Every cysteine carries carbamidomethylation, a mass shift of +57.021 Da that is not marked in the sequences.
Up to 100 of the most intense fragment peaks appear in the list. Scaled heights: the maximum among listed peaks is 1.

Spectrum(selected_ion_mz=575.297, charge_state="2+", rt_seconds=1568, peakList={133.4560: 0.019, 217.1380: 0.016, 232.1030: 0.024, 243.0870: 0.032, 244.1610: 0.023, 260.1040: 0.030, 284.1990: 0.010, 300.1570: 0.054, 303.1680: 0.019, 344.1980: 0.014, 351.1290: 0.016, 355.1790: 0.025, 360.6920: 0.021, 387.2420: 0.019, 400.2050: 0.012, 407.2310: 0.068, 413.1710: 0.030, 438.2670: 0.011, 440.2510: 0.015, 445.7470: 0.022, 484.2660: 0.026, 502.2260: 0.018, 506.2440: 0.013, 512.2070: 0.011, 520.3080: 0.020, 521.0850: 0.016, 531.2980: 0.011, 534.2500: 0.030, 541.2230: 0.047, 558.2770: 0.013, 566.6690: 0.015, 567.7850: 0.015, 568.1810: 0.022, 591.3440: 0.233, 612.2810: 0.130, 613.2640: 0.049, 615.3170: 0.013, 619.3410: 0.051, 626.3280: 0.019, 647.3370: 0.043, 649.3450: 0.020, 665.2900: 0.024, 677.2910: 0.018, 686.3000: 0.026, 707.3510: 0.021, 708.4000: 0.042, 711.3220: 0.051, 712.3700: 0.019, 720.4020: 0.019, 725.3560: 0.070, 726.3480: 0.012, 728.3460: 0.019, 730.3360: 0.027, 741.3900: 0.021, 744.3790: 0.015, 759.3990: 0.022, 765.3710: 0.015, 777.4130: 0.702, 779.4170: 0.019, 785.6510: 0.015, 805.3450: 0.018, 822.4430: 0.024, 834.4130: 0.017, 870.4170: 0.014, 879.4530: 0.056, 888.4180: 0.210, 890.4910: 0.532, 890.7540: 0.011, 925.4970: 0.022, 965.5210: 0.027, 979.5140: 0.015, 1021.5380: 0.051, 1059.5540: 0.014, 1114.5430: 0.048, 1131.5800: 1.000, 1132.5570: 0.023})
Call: QMLGEALYPK - 99%
Elemental formula: C52H84N12O15S | Bonds covered: 8 of 9 | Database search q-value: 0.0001 | Organism: Periconia digitata
Labelled peaks: 244.1610 is y2+ | 260.1040 is b2+ | 355.1790 is b3-H2O+ | 360.6920 is y6++ | 407.2310 is y3+ | 445.7470 is y8++ | 520.3080 is y4+ | 591.3440 is y5+ | 612.2810 is b6-H2O+ | 613.2640 is b6-NH3+ | 720.4020 is y6+ | 725.3560 is b7-H2O+ | 726.3480 is b7-NH3+ | 759.3990 is y7-H2O+ | 777.4130 is y7+ | 888.4180 is b8-H2O+ | 890.4910 is y8+ | 1021.5380 is y9+

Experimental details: Sample from Periconia digitata. Conditions of this sample: strain: Y3 (CNCM I-4278); material: mycelium. Proteins were subjected to digestion with trypsin. Acquired on timsTOF Pro.